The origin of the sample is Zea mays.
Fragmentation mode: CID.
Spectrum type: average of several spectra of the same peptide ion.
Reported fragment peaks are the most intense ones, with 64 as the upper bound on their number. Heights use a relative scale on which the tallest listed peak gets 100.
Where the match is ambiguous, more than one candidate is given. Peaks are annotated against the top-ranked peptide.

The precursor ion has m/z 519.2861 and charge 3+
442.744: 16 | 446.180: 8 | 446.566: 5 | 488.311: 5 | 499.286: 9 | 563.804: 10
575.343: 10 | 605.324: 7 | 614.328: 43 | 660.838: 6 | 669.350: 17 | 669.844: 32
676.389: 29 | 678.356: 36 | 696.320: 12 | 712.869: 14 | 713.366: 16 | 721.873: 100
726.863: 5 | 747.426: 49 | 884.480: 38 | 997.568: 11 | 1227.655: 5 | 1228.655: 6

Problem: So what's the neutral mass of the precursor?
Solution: It comes to 1554.836 Da, via (m/z − 1.00728) × 3.

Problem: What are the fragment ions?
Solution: 488.31 [y4]; 575.34 [y5]; 676.39 [y6]; 747.43 [y7]; 884.48 [y8]; 442.74 [y8^2]; 997.57 [y9]; 499.29 [y9^2]; 563.80 [y10^2]; 1227.66 [y11]; 614.33 [y11^2]; 678.36 [y12^2]; 721.87 [y13^2]; 605.32 [y11-H2O^2]; 669.35 [y12-H2O^2]; 669.84 [y12-NH3^2]; 712.87 [y13-H2O^2]; 713.37 [y13-NH3^2]; 446.18 [int. SQTE]; 1228.66 [y11 isotope]

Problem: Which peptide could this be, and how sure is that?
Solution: LSQTEIHATSLISR (near certain)

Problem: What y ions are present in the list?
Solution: y4, y5, y6, y7, y8, y9, y10, y11, y12 and y13.